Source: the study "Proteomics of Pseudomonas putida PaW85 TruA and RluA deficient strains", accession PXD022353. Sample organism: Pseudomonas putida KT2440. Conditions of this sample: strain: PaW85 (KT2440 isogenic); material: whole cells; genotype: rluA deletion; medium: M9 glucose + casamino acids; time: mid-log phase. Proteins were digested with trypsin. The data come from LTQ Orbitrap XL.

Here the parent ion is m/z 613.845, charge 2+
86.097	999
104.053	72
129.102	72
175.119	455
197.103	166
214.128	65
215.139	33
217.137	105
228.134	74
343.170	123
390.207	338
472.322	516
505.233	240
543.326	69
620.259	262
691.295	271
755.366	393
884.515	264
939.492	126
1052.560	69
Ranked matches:
1) GREPSIDALLR 99%
Modifications: none; Elemental formula: C52H91N17O17; Theoretical neutral mass: 1225.6779 Da; Share of listed intensity explained: 67%; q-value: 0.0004; Protein's organism: Pseudomonas putida; Order not shown by the fragments: G1-R2, P4-D7, A8-L9
Annotation: 175.119 y1; 472.322 y4; 884.515 y8; 214.128 b2; 343.170 b3; 755.366 b7; 939.492 b9; 1052.560 b10; 197.103 b2-NH3; 86.097 imm. L/I